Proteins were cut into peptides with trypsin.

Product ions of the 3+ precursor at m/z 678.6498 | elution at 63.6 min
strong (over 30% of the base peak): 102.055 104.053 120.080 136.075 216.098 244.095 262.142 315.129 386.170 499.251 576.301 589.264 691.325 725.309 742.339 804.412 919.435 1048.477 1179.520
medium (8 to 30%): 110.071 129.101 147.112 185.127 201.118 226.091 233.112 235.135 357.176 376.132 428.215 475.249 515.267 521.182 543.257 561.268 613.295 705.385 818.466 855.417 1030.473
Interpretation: NEAAINEIMEDLDTNVDK
ID confidence: 99%
Mods: none | Formula: C83H136N22O35S | Monoisotopic mass: 2032.9259 Da | Precursor error: +0.8 ppm | Matched intensity: 74% | Backbone bonds with an ion: 15 of 17 | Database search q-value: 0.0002 | Observed mass: 2032.928 Da | Order not fixed by the main ion series: N1-E2, N15-V16
Ions assigned: 147.112 y1 +K, 262.142 y2 +D, 475.249 y4 +NV, 576.301 y5 +T, 691.325 y6 +D, 804.412 y7 +L, 919.435 y8 +D, 1048.477 y9 +E, 1179.520 y10 +M, 244.095 b2 +NE, 315.129 b3 +A, 386.170 b4 +A, 499.251 b5 +I, 613.295 b6 +N, 742.339 b7 +E, 855.417 b8 +I, 129.101 y1-18, 1030.473 y9-18, 725.309 b7-17, 216.098 a2, 185.127 internal-AI, 357.176 internal-INE, 428.215 internal-AINE, 102.055 immonium E, 104.053 immonium M